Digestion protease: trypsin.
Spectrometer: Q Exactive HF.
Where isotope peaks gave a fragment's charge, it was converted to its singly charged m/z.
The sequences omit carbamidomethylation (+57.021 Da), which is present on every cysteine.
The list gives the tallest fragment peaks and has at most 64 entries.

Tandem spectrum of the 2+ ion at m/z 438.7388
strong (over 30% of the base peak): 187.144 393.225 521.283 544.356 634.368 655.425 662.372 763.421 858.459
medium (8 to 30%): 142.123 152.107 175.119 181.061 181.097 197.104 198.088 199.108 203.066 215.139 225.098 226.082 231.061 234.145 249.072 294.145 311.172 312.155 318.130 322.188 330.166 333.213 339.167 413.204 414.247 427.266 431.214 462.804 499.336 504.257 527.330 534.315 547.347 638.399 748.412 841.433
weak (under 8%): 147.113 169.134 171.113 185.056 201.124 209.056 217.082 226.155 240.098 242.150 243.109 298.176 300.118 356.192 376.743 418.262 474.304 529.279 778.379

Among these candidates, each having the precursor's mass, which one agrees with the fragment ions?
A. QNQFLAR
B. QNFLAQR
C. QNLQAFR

Option C. Tally of matched b and y ions: 4 for A, 4 for B and 8 for C.

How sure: very strong
Marked peaks: 393.225 -> y3+, 521.283 -> y4+, 634.368 -> y5+, 504.257 -> y4-NH3+, 175.119 -> y1+, 225.098 -> b2-H2O+, 322.188 -> y2+, 339.167 -> b3-NH3+, 226.082 -> b2-NH3+, 748.412 -> y6+, 356.192 -> b3+, 243.109 -> b2+